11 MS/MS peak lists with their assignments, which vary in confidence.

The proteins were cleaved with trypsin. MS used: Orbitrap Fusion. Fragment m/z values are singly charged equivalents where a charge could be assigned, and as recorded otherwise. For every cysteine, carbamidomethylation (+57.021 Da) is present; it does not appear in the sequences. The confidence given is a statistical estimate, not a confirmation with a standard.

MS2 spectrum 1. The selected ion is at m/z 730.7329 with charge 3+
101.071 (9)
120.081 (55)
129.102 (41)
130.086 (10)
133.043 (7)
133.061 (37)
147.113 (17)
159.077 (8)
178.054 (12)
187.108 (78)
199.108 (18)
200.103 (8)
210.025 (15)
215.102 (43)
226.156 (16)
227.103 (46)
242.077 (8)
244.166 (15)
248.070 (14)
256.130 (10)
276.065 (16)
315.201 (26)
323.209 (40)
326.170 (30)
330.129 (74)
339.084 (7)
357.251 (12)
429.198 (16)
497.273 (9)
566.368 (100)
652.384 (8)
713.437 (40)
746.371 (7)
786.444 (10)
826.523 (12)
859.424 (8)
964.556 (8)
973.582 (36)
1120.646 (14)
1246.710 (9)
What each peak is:
- 147.113: y1
- 357.251: y3
- 652.384: y6
- 964.556: y9
- 1120.646: y11
- 215.102: b2
- 330.129: b3
- 429.198: b4
- 129.102: y1-H2O
- 130.086: y1-NH3
- 187.108: a2
- 101.071: imm. Q
Shortlist:
1. DVDVIAQTDLGVQALASHPLK 0.90
Molecular formula: C96H160N26O32
Precursor mass error: +3.5 ppm
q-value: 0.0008
Observed mass: 2189.177 Da

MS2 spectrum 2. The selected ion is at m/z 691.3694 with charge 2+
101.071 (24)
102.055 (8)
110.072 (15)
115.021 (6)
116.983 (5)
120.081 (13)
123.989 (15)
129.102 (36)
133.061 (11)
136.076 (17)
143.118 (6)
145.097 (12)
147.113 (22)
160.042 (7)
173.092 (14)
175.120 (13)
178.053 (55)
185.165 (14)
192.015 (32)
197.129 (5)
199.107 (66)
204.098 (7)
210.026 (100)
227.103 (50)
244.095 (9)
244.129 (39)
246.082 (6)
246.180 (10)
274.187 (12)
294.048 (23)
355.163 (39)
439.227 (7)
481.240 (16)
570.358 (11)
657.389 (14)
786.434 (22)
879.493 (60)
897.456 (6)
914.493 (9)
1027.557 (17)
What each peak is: nothing assigned
Shortlist: unknown
Observed mass: 1380.724 Da

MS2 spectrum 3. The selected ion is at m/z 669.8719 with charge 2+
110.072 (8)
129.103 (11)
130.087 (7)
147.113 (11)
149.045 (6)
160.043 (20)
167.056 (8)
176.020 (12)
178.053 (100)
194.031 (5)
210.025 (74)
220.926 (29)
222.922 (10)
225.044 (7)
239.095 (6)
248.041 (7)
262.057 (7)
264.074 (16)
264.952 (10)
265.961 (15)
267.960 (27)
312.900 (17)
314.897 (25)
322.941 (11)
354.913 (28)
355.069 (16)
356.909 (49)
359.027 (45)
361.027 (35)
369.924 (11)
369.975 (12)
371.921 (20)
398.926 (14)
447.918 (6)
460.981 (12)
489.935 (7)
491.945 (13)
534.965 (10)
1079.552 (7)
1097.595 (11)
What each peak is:
- 147.113: y1
- 1097.595: y9
- 1079.552: b10
- 129.103: y1-H2O
- 130.087: y1-NH3
Shortlist:
1. AGLPQREPETLK 0.65
2. something unlisted 0.35
Observed mass: 1337.729 Da

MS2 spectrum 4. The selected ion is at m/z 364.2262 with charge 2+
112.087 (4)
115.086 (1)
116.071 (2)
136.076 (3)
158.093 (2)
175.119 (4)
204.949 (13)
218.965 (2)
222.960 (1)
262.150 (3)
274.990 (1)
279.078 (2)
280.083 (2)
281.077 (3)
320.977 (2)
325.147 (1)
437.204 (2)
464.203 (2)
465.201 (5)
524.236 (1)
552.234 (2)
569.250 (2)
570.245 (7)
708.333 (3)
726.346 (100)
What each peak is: nothing assigned
Shortlist: no peptide assigned
Observed mass: 726.438 Da

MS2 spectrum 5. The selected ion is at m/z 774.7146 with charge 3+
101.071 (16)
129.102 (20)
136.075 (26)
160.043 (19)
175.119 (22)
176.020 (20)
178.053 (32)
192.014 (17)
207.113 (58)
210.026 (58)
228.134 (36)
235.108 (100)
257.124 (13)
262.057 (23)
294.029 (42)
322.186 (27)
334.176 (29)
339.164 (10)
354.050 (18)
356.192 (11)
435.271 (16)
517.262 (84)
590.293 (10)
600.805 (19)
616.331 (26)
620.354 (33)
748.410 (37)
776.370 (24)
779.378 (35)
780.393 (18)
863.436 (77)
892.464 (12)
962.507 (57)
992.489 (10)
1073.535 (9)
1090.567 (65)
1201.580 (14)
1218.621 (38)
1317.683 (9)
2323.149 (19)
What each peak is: nothing assigned
Shortlist: unidentified
Observed mass: 2321.122 Da

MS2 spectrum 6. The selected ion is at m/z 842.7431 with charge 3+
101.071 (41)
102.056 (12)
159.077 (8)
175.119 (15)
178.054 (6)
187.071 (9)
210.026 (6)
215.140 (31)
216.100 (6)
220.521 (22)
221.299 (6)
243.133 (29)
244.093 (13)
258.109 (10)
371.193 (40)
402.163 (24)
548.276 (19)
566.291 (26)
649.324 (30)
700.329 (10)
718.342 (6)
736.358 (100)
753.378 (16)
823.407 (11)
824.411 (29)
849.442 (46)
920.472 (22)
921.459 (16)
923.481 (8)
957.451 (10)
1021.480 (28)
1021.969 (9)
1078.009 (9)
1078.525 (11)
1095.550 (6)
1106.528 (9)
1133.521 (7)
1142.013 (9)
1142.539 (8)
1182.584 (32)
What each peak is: nothing assigned
Shortlist: no confident match
Observed mass: 2525.207 Da

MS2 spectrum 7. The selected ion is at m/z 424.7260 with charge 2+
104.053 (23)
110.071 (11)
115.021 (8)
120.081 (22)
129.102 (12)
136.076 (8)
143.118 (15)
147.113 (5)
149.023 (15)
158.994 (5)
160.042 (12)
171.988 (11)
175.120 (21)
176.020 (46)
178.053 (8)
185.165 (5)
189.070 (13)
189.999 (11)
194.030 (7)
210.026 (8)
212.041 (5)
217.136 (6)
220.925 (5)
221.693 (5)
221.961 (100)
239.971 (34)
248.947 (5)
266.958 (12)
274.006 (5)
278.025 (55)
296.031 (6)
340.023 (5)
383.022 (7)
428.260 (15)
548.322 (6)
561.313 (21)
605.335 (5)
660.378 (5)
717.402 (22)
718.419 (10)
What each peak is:
- 175.120: y1
- 561.313: y4
- 660.378: y5
- 717.402: y6
- 189.070: b2
- 104.053: imm. M
Shortlist:
1. MGVSWIR 0.70
2. something unlisted 0.30
Observed mass: 847.437 Da

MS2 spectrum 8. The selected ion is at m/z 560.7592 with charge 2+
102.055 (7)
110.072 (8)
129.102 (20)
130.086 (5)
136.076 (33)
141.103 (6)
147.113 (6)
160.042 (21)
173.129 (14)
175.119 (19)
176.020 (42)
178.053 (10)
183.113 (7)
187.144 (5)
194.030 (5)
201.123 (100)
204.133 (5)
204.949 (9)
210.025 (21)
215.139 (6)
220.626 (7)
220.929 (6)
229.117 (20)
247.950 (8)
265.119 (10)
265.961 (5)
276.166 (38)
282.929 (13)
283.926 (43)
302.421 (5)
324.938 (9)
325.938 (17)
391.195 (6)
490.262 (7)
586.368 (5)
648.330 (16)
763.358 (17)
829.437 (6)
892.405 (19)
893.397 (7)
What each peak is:
- 175.119: y1
- 276.166: y2
- 391.195: y3
- 490.262: y4
- 648.330: y6
- 763.358: y7
- 892.405: y8
- 229.117: b2
- 201.123: a2
- 102.055: imm. E
Shortlist:
1. DLEDSAVDTR 0.98
Molecular formula: C44H73N13O21
Precursor mass error: -0.5 ppm
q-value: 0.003
Observed mass: 1119.504 Da

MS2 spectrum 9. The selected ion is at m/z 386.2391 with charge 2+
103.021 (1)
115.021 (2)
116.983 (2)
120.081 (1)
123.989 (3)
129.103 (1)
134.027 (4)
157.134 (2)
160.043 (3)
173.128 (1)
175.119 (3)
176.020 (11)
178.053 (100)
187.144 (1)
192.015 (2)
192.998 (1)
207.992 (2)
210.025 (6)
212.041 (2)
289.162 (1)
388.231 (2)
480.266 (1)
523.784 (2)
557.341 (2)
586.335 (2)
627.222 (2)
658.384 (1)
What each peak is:
- 175.119: y1
- 557.341: y5
- 658.384: y6
- 187.144: a2
Shortlist:
1. LTLTPAR 0.70
2. something unlisted 0.30
Observed mass: 770.464 Da

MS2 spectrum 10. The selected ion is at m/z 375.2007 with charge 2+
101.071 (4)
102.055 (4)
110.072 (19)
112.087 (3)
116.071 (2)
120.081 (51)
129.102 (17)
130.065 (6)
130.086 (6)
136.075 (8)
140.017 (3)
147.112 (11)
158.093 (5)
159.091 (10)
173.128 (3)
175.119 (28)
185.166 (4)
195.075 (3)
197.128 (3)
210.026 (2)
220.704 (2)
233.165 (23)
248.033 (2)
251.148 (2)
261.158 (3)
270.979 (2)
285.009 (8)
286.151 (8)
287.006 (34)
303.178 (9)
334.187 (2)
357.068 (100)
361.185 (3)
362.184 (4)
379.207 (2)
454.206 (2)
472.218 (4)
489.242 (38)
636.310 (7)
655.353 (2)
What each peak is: nothing assigned
Shortlist: not identified
Observed mass: 748.387 Da

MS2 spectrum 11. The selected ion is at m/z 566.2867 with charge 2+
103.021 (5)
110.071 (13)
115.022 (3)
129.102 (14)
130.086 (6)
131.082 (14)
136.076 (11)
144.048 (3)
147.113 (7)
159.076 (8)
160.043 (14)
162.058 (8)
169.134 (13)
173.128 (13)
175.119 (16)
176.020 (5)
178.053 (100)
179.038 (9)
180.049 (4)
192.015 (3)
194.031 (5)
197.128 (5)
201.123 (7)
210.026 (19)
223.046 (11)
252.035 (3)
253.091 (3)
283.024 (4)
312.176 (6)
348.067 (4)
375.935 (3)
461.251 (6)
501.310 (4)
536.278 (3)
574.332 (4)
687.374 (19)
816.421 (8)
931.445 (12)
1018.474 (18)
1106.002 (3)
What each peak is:
- 175.119: y1
- 501.310: y4
- 687.374: y6
- 816.421: y7
- 931.445: y8
- 1018.474: y9
- 201.123: b2
- 173.128: a2
Shortlist:
1. ISDEGEVQVR 0.95
Molecular formula: C46H78N14O19
Precursor mass error: +1.8 ppm
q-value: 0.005
Observed mass: 1130.559 Da